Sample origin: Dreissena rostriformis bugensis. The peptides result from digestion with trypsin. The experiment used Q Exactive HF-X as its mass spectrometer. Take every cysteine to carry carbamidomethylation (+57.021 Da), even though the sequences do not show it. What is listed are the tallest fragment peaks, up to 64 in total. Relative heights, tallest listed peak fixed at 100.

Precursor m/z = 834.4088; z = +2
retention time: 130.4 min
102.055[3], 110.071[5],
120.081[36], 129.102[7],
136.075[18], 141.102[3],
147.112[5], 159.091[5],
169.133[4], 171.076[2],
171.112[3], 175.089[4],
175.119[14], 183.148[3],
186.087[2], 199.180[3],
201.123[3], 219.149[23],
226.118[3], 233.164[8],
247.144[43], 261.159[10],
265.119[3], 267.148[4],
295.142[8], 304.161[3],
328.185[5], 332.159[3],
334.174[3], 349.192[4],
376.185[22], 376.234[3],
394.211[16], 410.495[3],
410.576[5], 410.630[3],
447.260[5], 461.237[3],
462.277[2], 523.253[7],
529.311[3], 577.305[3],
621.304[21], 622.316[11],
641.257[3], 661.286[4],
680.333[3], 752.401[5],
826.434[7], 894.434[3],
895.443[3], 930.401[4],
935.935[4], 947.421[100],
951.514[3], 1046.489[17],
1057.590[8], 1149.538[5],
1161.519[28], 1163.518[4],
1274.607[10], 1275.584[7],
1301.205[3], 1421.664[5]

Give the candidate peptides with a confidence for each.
{"VFFLDVPNDSVMER": 0.99}

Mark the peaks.
102.055 is E immonium, 120.081 is F immonium, 175.119 is y1, 219.149 is a2, 233.164 is int FL-CO, 247.144 is b2, 261.159 is int FL, 267.148 is int FF-CO, 295.142 is int FF, 304.161 is y2, 328.185 is int LDV, 376.185 is int FLD, 394.211 is b3, 523.253 is int FFLD, 621.304 is y5, 622.316 is b5, 930.401 is y8-NH3, 947.421 is y8, 1046.489 is y9, 1161.519 is y10, 1274.607 is y11, 1421.664 is y12

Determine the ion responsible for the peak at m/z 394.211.
The ion at m/z 394.211 is b3, corresponding to the first 3 residues (VFF), charge 1+.

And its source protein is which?
Adenylate kinase (DPMN_010541, A0A9D4S119, Dreissena polymorpha), residues 346 to 359.

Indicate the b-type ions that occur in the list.
b2, b3 and b5.

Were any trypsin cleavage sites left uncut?
No missed sites.